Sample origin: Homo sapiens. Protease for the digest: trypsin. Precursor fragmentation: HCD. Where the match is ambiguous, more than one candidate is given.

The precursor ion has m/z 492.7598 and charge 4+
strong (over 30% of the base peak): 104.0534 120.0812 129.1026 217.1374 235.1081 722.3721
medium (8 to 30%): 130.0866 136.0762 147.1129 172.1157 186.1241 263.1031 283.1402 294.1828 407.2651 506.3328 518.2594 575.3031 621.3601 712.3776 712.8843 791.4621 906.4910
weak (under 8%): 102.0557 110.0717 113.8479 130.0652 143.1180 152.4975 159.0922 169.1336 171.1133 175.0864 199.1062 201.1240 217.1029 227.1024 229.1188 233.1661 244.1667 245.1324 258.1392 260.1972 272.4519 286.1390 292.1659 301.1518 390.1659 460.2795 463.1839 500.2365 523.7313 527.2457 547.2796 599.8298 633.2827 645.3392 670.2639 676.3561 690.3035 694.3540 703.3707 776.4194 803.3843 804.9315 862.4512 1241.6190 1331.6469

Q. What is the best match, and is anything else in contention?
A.
#1 MIDGKPEYKN(+0.98)GLDVLFK - 0.99

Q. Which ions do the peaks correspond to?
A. 102.0557 imm(E) | 104.0534 imm(M) | 120.0812 imm(F) | 129.1026 y1-H2O | 130.0866 y1-NH3 | 136.0762 imm(Y) | 143.1180 int GL-CO | 147.1129 y1 | 171.1133 int GL | 186.1241 int GK | 199.1062 int PE-CO | 201.1240 int ID-CO | 217.1374 a2 | 227.1024 int PE | 229.1188 int ID | 245.1324 b2 | 286.1390 int IDG | 292.1659 int YK | 294.1828 y2 | 301.1518 int DGK | 390.1659 int PEY | 407.2651 y3 | 506.3328 y4 | 518.2594 int KPEY | 575.3031 y15^3 | 621.3601 y5 | 703.3707 y12-H2O^2 | 712.3776 y12^2 | 712.8843 y12^2 13C | 776.4194 y13^2 | 791.4621 y7 | 804.9315 y14^2 | 862.4512 y15^2 | 906.4910 y8

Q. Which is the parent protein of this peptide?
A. Mitochondrial 2-oxoglutarate/malate carrier protein (SLC25A11, Q02978), residues 252 to 268.